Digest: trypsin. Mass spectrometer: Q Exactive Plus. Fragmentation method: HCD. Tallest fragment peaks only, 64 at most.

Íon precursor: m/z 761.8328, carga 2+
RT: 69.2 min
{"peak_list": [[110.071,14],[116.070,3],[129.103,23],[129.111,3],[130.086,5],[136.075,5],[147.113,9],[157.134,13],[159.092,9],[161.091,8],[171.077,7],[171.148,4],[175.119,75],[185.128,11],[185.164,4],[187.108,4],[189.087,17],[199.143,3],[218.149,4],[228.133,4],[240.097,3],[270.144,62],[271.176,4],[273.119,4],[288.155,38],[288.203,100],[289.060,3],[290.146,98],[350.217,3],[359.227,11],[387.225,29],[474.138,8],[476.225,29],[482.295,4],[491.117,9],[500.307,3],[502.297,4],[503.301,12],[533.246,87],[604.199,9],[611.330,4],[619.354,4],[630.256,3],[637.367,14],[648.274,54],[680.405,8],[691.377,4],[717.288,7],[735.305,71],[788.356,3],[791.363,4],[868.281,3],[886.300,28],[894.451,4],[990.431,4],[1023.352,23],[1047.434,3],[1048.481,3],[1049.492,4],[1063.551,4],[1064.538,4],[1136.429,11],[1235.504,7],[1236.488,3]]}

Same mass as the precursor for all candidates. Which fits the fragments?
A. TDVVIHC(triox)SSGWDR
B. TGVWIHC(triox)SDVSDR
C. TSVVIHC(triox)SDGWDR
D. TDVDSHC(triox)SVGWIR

Option C: TSVVIHC(triox)SDGWDR. Ion types: b and y; matched: 6 for A, 3 for B, 16 for C and 2 for D.

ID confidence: fairly high, 90%
Labelled peaks: 110.071: immonium H | 159.092: immonium W | 161.091: a2 | 171.077: b2-H2O | 171.148: internal-VV-CO | 175.119: y1 | 187.108: internal-SV | 189.087: b2 | 199.143: internal-VV | 270.144: b3-H2O | 273.119: y2-NH3 | 288.155: b3 | 289.060: internal-HC(triox) | 290.146: y2 | 350.217: internal-VIH | 359.227: a4 | 387.225: b4 | 476.225: y3 | 482.295: b5-H2O | 491.117: internal-HC(triox)SD | 500.307: b5 | 533.246: y4 | 619.354: b6-H2O | 630.256: y5-H2O | 637.367: b6 | 648.274: y5 | 717.288: y6-H2O | 735.305: y6 | 788.356: b7 | 868.281: y7-H2O | 886.300: y7 | 1023.352: y8 | 1047.434: b10 | 1235.504: y10